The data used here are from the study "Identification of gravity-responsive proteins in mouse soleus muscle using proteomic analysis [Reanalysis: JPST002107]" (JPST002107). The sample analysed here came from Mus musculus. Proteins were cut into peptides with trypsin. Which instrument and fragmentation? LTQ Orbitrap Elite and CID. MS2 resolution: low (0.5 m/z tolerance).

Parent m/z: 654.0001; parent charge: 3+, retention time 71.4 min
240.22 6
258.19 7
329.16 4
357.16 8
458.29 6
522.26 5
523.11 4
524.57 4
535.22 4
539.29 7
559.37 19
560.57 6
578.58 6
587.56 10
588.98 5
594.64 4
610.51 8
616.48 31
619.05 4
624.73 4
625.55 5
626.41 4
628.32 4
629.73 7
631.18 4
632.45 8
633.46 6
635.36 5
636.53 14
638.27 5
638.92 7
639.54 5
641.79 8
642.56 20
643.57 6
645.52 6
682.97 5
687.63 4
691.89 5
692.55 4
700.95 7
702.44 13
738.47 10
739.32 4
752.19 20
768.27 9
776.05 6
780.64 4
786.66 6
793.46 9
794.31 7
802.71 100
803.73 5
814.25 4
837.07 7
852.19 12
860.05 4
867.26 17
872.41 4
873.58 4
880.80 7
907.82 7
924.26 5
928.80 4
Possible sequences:
1) AEGSVLDDEEIVE[Carbamidomethyl]TLRK - unlikely, 20%
2) AEGSVLD[Carbamidomethyl]DEEIVETLRK - unlikely, 10%
3) AEGSVLDDEE[Carbamidomethyl]IVETLRK - unlikely, 5%
Same sequence; the site is what is uncertain.
Neutral mass: 1958.978 Da
Assignments for the first candidate: {"802.71": "y6", "702.44": "y11++", "852.19": "y14++", "258.19": "b3", "587.56": "y9++ or y15+++", "803.73": "y6 iso1"}